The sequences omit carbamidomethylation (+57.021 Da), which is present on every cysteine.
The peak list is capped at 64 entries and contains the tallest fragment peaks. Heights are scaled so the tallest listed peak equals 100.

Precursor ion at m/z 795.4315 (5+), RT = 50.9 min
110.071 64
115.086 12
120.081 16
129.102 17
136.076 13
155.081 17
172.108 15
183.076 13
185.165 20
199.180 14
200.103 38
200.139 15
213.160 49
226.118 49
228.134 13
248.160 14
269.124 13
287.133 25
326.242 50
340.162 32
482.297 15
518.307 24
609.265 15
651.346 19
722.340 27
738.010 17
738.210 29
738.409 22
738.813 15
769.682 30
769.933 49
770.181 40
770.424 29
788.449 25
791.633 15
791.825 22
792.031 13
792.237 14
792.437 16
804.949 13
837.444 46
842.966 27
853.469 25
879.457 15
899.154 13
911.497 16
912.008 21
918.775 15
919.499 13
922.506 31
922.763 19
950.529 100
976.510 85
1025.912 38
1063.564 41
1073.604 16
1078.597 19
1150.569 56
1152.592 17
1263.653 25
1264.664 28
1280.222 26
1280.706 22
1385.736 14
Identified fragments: 248.160 y2, 651.346 y5, 837.444 y7, 950.529 y8, 1385.736 y12, 842.966 y15(2+), 911.497 y16(2+), 853.469 y23(3+), 899.154 y24(3+), 1025.912 y28(3+), 1078.597 y30(3+), 200.103 b2, 287.133 b3, 129.102 y1-H2O, 183.076 b2-NH3, 269.124 b3-H2O, 609.265 b6-H2O, 722.340 b7-H2O, 172.108 a2, 791.825 p-H2O(5+), 792.031 p-NH3(5+), 518.307 int. PGLLH, 110.071 imm H, 120.081 imm F, 792.237 p-NH3(5+) 13C, 792.437 p-NH3(5+) 13C2
Candidate sequences:
1. QASPQN(deam)LGTPGLLHPQTSPLLHSLVGQHILSVQQFTK, probability 35%
2. QASPQNLGTPGLLHPQ(deam)TSPLLHSLVGQHILSVQQFTK, probability 25%
3. QASPQ(deam)NLGTPGLLHPQTSPLLHSLVGQHILSVQQFTK, probability 25%
4. none of these, probability 15%
Protein: Multifunctional protein CAD (CAD, P27708)

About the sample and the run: Sample: Homo sapiens. Peptides were produced with trypsin as the protease. Ion dissociation was performed by HCD.